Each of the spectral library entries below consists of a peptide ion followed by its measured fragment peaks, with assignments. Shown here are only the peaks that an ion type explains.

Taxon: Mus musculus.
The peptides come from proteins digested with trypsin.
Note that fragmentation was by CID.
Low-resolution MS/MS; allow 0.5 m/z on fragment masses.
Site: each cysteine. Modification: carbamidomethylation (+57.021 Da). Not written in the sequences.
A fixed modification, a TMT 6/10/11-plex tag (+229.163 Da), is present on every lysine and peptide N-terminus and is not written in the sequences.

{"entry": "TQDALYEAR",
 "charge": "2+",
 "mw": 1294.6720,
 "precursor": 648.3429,
 "ms2": {"1050.46": [999, "b7"], "722.28": [951, "y6"], "574.22": [916, "b3"], "639.40": [420, "prec-H2O^2+"], "246.25": [391, "y2"], "758.30": [262, "b5"], "921.36": [163, "b6"], "1121.64": [137, "b8"], "575.17": [96, "b3 iso1"], "723.24": [92, "y6 iso1"], "965.37": [92, "y8"], "331.20": [54, "b1"], "459.15": [53, "b2"], "837.24": [53, "y7"], "521.16": [33, "y4-NH3"], "759.32": [26, "b5 iso1"], "922.43": [22, "b6 iso1"], "538.17": [21, "y4"], "303.18": [16, "a1"]}}
Confidence: high

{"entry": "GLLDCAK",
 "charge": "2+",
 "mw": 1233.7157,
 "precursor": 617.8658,
 "ms2": {"628.15": [999, "b4"], "607.14": [958, "y3"], "608.74": [829, "prec-H2O^2+"], "376.19": [318, "y1"], "722.10": [267, "y4"], "835.34": [235, "y5"], "513.17": [225, "b3"], "400.21": [154, "b2"], "372.19": [79, "a2"], "447.18": [75, "y2"], "287.18": [71, "b1"], "788.13": [65, "b5"], "948.24": [59, "y6"], "377.13": [56, "y1 iso1"], "485.15": [48, "a3"]}}
Confidence: high

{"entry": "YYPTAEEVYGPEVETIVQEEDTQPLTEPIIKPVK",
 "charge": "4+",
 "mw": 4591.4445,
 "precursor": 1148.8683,
 "ms2": {"846.86": [999, "y11^2+"], "627.09": [725, "y7^2+"], "572.23": [565, "y3"], "911.36": [500, "y4-H2O or y12^2+"], "1346.45": [444, "y32^3+"], "1345.38": [366, "b9"], "1182.41": [277, "b8"], "691.54": [211, "y8^2+"], "573.20": [209, "y3 iso1"], "1183.33": [189, "b8 iso1"], "742.20": [173, "y9^2+"], "1019.30": [173, "y14^2+"], "1083.31": [167, "b7 or y25^3+"], "1212.40": [141, "y17^2+"], "1085.71": [121, "b17^2+"], "1261.52": [111, "y18^2+"], "1402.42": [102, "b10"], "521.90": [92, "y5^2+"], "465.23": [77, "y4^2+"], "1441.77": [71, "b23-H2O^2+"], "954.30": [68, "b6"], "1727.52": [62, "b13"]}}
Confidence: high

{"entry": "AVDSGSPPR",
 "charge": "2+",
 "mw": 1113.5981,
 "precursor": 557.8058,
 "ms2": {"600.27": [999, "y6"], "515.35": [913, "b3"], "548.86": [325, "prec-H2O^2+"], "746.28": [282, "b6"], "352.23": [129, "y3-NH3"], "814.43": [92, "y8"], "601.38": [91, "y6 iso1"], "369.29": [91, "y3"], "516.33": [86, "b3 iso1"], "301.33": [65, "b1"], "715.30": [62, "y7"], "728.32": [59, "b6-H2O"], "400.31": [54, "b2"], "747.27": [36, "b6 iso1"], "659.31": [35, "b5"], "940.43": [26, "b8"], "513.29": [25, "y5"], "582.28": [25, "y6-H2O"], "372.32": [24, "a2"], "273.28": [23, "a1"], "716.35": [20, "y7 iso1"], "370.24": [11, "y3 iso1"]}}
Confidence: high